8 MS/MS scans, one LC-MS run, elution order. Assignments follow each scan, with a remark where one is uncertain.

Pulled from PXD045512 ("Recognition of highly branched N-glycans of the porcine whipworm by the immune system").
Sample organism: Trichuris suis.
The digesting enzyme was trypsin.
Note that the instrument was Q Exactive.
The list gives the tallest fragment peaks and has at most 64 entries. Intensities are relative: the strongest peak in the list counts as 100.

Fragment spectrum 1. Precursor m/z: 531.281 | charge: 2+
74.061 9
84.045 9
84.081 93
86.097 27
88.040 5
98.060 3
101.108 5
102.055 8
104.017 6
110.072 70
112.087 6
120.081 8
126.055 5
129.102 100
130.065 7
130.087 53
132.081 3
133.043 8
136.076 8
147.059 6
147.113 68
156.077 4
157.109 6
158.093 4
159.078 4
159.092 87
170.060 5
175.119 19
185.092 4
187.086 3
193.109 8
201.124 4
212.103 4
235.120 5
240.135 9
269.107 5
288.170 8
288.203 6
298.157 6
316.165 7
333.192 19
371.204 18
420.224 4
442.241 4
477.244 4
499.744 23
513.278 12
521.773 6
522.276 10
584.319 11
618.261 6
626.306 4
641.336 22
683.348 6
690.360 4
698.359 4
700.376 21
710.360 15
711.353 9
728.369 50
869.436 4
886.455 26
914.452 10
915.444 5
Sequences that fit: {"RVDAAAGSWK via the M+1 peak": 0.99}
Monoisotopic mass: 1059.5461 Da
Backbone bonds with an ion: 7 of 9
Peak labels: y1 +K (147.113), y2 +W (333.192), y3 +S (420.224), y4 +G (477.244), y7 +AAA (690.360), b3 +RVD (371.204), b4 +A (442.241), b5 +A (513.278), b6 +A (584.319), b7 +G (641.336), b8 +S (728.369), b9 +W (914.452), y1-H2O (129.102), y1-NH3 (130.087), y2-NH3 (316.165), b8-H2O (710.360), a8 (700.376), a9 (886.455), prec-H2O 2+ (521.773), K-NH3 immonium (84.081), D immonium (88.040), K immonium (101.108), R-NH3 immonium (112.087), W immonium (159.092), prec-H2O 2+ M+1 (522.276)

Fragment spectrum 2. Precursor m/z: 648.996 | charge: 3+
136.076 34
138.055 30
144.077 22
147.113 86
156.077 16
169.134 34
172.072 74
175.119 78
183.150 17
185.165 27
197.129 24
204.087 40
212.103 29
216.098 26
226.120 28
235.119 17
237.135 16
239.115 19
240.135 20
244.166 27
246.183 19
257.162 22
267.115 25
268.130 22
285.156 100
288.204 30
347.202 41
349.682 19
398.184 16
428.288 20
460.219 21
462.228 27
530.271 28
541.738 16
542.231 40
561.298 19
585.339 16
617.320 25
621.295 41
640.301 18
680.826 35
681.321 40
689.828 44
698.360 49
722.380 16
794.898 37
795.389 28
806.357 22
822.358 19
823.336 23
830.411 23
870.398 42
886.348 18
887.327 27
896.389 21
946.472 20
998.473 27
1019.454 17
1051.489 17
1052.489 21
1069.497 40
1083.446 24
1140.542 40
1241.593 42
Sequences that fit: {"NGLAPLHTAAQGDHVDTAR via the M+1 peak": 0.99}
Monoisotopic mass: 1942.9609 Da
Backbone bonds with an ion: 14 of 18
Peak labels: y1 +R (175.119), y3 +TA (347.202), y4 +D (462.228), y5 +V (561.298), y6 +H (698.360), y6 2+ (349.682), y8 +GD (870.398), y9 +Q (998.473), y10 +A (1069.497), y11 +A (1140.542), y12 +T (1241.593), y12 2+ (621.295), y13 2+ +H (689.828), y15 2+ +PL (794.898), y16 2+ +A (830.411), b2 +NG (172.072), b3 +L (285.156), y6-NH3 (681.321), y7-H2O 2+ (398.184), y10-H2O (1051.489), y10-NH3 (1052.489), y13-H2O 2+ (680.826), b3-NH3 (268.130), a2 (144.077), a3 (257.162), int HV (237.135), int HT (239.115)

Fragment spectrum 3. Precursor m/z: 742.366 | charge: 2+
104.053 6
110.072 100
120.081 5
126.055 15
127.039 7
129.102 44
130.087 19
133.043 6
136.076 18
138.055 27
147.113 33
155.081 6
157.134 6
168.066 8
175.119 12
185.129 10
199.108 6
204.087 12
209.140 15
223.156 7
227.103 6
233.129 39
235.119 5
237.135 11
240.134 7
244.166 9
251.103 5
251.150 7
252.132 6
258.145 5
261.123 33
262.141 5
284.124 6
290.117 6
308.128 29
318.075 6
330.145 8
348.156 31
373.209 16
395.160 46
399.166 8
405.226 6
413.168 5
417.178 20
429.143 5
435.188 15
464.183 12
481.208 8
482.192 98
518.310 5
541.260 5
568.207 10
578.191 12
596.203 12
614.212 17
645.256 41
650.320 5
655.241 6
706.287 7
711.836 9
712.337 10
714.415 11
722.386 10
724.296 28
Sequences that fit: none found

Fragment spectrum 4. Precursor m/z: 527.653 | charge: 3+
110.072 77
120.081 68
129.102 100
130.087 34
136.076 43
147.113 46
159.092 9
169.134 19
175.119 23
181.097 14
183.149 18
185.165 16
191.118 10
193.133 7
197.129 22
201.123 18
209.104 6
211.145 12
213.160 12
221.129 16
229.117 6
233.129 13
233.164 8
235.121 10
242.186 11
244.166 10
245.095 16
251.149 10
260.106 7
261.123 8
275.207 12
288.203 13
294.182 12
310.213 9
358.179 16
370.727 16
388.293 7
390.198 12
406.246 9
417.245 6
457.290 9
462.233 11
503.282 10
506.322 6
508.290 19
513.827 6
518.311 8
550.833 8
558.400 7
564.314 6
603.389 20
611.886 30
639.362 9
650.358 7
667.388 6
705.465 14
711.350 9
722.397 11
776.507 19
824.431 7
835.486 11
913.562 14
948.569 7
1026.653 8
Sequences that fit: {"M(ox)PLPVIHAFGILKK via the M+1 peak": 0.90, "MP(ox)LPVIHAFGILKK via the M+1 peak": 0.05}
Positional isomers that this scan does not fully resolve.
Monoisotopic mass: 1578.9320 Da
Backbone bonds with an ion: 10 of 13
Peak labels (first sequence): y1 +K (147.113), y2 +K (275.207), y3 +L (388.293), y5 +GI (558.400), y6 +F (705.465), y7 +A (776.507), y8 +H (913.562), y8 2+ (457.290), y9 +I (1026.653), y9 2+ (513.827), y11 2+ +PV (611.886), b2 +M(ox)P (245.095), b3 +L (358.179), b6 +PVI (667.388), y1-H2O (129.102), y1-NH3 (130.087), b2-CH4SO (181.097), b3-CH4SO (294.182), b6-CH4SO (603.389), int LPV (310.213), int PVIHA (518.311), H immonium (110.072), F immonium (120.081)

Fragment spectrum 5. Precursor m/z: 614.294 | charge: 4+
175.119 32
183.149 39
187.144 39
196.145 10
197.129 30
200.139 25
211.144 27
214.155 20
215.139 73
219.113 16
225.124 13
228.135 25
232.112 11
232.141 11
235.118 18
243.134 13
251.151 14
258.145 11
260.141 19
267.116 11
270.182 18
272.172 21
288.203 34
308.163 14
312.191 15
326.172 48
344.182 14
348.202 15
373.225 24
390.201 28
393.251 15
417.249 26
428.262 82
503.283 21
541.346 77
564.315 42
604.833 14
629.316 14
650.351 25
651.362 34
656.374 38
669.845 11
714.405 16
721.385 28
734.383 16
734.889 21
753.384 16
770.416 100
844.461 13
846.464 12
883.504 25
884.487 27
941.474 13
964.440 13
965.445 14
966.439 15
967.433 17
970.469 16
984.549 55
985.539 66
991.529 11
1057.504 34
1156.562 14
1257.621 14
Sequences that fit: {"NLVQYSEFDDGGHFAIMEKPR via the M+1 peak": 0.40}
Peak labels: y1 +R (175.119), y2 +P (272.172), y7 (844.461), y8 +F (991.529), b2 +NL (228.135), b8-NH3 (964.440), a2 (200.139), b8-NH3 M+1 (965.445), b8-NH3 M+2 (966.439)

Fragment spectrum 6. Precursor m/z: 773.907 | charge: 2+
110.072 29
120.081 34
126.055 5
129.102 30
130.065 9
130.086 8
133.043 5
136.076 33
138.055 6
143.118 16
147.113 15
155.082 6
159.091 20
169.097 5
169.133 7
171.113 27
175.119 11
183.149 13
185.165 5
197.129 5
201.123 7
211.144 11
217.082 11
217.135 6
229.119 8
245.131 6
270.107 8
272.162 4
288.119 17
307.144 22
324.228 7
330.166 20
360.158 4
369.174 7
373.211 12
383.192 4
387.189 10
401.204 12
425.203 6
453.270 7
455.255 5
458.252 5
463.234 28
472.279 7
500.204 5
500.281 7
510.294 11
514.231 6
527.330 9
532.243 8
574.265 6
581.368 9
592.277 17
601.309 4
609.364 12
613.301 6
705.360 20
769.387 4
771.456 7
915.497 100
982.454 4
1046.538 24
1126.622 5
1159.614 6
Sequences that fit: {"VATDLMPILEGVC(cam)K via the M+1 peak": 0.99}
Monoisotopic mass: 1544.7942 Da
Backbone bonds with an ion: 10 of 13
Peak labels: y1 +K (147.113), y2 +C(cam) (307.144), y4 +GV (463.234), y5 +E (592.277), y6 +L (705.360), y8 +PI (915.497), y8 2+ (458.252), y9 +M (1046.538), y10 +L (1159.614), b2 +VA (171.113), b3 +T (272.162), b4 +D (387.189), y1-H2O (129.102), y1-NH3 (130.086), y5-H2O (574.265), b4-H2O (369.174), b6-H2O (613.301), a2 (143.118), int PI-CO (183.149), int DL-CO (201.123), int PI (211.144), int TD (217.082), int LM-CO (217.135), int DL (229.119), int LM (245.131), int ATD-H2O (270.107), int ATD (288.119), int PIL (324.228), int TDL (330.166), int DLM (360.158), int ATDL (401.204), int PILE (453.270), int PILEG (510.294), int PILEGV (609.364), C(cam) immonium (133.043)

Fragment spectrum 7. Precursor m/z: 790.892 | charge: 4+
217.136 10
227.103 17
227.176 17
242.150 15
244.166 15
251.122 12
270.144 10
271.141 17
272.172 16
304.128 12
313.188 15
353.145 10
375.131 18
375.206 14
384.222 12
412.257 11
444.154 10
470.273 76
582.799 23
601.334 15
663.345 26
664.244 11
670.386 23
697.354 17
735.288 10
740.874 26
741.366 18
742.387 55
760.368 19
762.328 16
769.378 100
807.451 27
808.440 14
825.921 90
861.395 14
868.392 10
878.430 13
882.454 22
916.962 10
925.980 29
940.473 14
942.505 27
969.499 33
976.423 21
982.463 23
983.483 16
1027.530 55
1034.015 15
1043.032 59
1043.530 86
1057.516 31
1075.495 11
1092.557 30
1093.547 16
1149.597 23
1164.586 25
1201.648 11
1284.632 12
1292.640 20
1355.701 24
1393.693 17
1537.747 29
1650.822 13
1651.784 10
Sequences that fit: {"DVC(cam)SMAAQLVFSSILGSTGAHGYHSIPTPR via the M+1 peak": 0.99}
Monoisotopic mass: 3158.5277 Da
Backbone bonds with an ion: 19 of 29
Peak labels: y2 +PR (272.172), y4 +PT (470.273), y6 +SI (670.386), y7 +H (807.451), y9 +GY (1027.530), y10 +H (1164.586), y10 2+ (582.799), y12 +GA (1292.640), y13 +T (1393.693), y13 2+ (697.354), y14 2+ +S (740.874), y15 +G (1537.747), y15 2+ (769.378), y16 +L (1650.822), y16 2+ (825.921), y17 2+ +I (882.454), y18 2+ +S (925.980), y19 2+ +S (969.499), y20 2+ +F (1043.032), y21 2+ +V (1092.557), b3 +DVC(cam) (375.131), b6 +SMA (664.244), b7 +A (735.288), b9 +QL (976.423), b10 +V (1075.495), y15-H2O 2+ (760.368), y18-H2O 2+ (916.962), y20-H2O 2+ (1034.015), b4-H2O (444.154), int IL (227.176), int QL (242.150), int AAQ (271.141), int AQL (313.188), int AAQL (384.222), int AQLV (412.257), y20 2+ M+1 (1043.530)

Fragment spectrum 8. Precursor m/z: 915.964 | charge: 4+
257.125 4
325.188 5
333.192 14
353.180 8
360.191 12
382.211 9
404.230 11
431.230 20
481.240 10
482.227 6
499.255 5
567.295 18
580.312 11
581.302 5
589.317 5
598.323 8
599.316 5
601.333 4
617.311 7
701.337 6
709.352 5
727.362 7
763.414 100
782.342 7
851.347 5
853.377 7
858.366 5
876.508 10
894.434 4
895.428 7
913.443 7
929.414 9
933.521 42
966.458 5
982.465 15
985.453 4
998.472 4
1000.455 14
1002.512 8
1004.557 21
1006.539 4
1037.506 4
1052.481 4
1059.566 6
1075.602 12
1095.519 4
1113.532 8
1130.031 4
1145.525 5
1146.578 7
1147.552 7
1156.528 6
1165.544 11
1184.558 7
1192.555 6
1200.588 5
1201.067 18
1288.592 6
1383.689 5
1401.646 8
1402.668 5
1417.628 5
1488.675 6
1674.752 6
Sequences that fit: {"ELGAQVQ(deam)WSSSNIFSTQDHAAAALAAAGIPVYAWK via the M+1 peak": 0.90}
Monoisotopic mass: 3658.8056 Da
Backbone bonds with an ion: 19 of 34
Peak labels: y2 +WK (333.192), y3 +A (404.230), y4 +Y (567.295), y6 +PV (763.414), y6 2+ (382.211), y7 +I (876.508), y8 +G (933.521), y9 +A (1004.557), y10 +A (1075.602), y18 3+ (599.316), b5 (499.255), b6 +V (598.323), b7 +Q(deam) (727.362), b8 +W (913.443), b9 +S (1000.455), b12 +SSN (1288.592), b13 +I (1401.646), b21 2+ (1130.031), b22 2+ +A (1165.544), b23 2+ +A (1201.067), b4-H2O (353.180), b5-H2O (481.240), b5-NH3 (482.227), b6-H2O (580.312), b6-NH3 (581.302), b7-H2O (709.352), b8-H2O (895.428), b9-H2O (982.465), b11-H2O (1156.528), b23-NH3 2+ (1192.555), int GAQ (257.125), int PVY (360.191), int PVYA (431.230), int PVYAW (617.311)